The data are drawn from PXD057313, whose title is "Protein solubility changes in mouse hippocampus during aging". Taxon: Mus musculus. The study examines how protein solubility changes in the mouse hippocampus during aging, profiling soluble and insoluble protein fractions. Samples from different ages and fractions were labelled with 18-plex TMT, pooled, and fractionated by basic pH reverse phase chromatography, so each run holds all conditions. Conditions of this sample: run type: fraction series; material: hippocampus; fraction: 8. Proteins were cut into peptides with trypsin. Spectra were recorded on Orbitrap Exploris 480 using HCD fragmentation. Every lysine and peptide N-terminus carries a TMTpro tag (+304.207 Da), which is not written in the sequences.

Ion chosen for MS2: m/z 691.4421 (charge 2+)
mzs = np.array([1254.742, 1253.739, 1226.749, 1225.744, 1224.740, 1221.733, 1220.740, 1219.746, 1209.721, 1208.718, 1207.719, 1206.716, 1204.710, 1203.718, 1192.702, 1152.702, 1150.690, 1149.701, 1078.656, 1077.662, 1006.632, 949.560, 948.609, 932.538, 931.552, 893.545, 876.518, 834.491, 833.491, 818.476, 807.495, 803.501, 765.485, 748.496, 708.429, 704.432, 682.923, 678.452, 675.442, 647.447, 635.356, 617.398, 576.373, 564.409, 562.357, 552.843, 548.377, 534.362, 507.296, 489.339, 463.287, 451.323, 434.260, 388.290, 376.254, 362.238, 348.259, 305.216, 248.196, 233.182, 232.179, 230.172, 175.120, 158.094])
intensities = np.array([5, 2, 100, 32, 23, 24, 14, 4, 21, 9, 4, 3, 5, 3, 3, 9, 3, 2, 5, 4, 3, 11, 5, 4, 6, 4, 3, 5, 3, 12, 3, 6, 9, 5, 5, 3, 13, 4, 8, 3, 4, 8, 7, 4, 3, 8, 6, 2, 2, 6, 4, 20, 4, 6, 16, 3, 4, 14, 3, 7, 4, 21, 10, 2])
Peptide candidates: {"ALQSNLK": "near certain, 99%"}
Elemental formula: C49[13C]14H110N12[15N]4O17
Theoretical neutral mass: 1380.8586 Da
Error: +8.0 ppm
Matched intensity: 23%
Bonds covered: 6 of 6
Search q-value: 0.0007
Protein match: Protein DOP1B (Dop1b, Q3UHQ6)
Protein positions: 47-53
Precursor neutral mass: 1380.870 Da
Residues whose order the peaks leave open: none
Fragment assignments:
m/z 451.323: y1 +K
m/z 564.409: y2 +L
m/z 678.452: y3 +N
m/z 765.485: y4 +S
m/z 893.545: y5 +Q
m/z 1006.632: y6 +L
m/z 376.254: b1 +A
m/z 489.339: b2 +L
m/z 617.398: b3 +Q
m/z 704.432: b4 +S
m/z 818.476: b5 +N
m/z 931.552: b6 +L
m/z 876.518: y5-NH3
m/z 348.259: a1
m/z 682.923: parent-NH3++
m/z 305.216: tag ion